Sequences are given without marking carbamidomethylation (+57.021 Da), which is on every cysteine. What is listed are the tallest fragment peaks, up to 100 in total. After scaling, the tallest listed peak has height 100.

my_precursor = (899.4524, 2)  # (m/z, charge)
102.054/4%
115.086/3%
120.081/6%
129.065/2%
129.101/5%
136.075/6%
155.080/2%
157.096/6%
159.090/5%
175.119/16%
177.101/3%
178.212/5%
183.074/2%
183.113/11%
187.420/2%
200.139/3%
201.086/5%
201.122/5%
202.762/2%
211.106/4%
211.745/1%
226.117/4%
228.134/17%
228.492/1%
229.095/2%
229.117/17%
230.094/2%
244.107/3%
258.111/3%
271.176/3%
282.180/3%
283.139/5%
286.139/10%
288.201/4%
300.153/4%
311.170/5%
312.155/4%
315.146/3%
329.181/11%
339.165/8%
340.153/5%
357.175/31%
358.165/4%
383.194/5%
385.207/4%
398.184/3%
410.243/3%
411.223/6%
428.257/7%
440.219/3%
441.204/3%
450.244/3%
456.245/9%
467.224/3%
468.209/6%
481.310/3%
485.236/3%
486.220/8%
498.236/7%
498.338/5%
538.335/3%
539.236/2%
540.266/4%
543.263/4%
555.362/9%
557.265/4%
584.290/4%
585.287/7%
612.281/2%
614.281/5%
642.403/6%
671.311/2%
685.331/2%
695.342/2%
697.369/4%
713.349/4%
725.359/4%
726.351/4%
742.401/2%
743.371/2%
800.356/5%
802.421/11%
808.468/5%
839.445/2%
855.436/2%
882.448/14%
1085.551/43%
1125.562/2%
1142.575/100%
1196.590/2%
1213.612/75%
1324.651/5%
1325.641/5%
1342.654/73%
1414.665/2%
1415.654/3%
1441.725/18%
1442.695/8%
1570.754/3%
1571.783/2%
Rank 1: AGVEVEAGWPCSGPLLR [very high]
Calculated monoisotopic mass: 1796.8880 Da | Mass error: +1.3 ppm | Explained intensity: 73% | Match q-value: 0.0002 | Observed mass: 1796.890 Da | Order taken from the database: A1-G2, C11-S12, P14-L15
Labelled peaks:
E immonium 102.054
b2 129.065
int. GV-CO 129.101
int. GP 155.080
int. GV 157.096
W immonium 159.090
y1 175.119
int. EA-H2O 183.074
a3 200.139
int. EA 201.086
int. VE-CO 201.122
int. VE-H2O 211.106
b3 228.134
int. VE 229.117
int. GW 244.107
y2-NH3 271.176
int. GVE 286.139
y2 288.201
int. VEA 300.153
int. AGW 315.146
a4 329.181
b4-H2O 339.165
b4 357.175
int. GVEV 385.207
y8²⁺ 450.244
b5 456.245
y4-NH3 481.310
y4 498.338
y5-NH3 538.335
y5 555.362
b6 585.287
int. PCSGPL 612.281
b8-H2O 695.342
b8 713.349
y7 802.421
y8-NH3 882.448
y9 1085.551
y10 1142.575
y11-NH3 1196.590
y11 1213.612
y12-H2O 1324.651
y12-NH3 1325.641
y12 1342.654
y13 1441.725
y14 1570.754

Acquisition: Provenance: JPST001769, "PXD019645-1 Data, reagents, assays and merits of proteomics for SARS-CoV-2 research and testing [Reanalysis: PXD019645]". The digesting enzyme was trypsin. The instrument was Orbitrap Fusion Lumos.